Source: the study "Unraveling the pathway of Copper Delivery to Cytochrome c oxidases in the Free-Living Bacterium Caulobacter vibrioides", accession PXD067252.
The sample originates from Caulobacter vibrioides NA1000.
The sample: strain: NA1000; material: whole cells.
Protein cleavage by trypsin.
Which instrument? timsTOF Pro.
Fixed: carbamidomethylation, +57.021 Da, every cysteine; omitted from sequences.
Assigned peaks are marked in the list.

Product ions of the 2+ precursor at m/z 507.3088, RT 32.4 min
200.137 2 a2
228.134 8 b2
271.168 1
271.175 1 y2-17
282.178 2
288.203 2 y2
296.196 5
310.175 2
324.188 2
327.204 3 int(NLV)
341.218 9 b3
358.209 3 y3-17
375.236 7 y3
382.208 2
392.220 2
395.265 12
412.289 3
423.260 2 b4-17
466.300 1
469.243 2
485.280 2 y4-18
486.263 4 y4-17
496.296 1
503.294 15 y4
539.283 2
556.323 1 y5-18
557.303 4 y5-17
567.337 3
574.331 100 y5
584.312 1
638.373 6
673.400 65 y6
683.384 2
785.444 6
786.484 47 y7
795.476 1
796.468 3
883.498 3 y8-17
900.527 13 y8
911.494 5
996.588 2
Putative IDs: {"LNLVAQSIR": "near certain"}
Mass error: +0.1 ppm
Backbone bonds with an ion: 7 of 8
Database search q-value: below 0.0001
Protein match: Large ribosomal subunit protein uL22 (rplV, Q9A8U8)
Protein positions: 29-37
Protein's organism: Caulobacter vibrioides
Order taken from the database: I8-R9
Probable second peptide in the scan: DLFAAHLAR (2+, m/z 507.28): y4 496.296, y5 567.337, y6 638.373, y7 785.444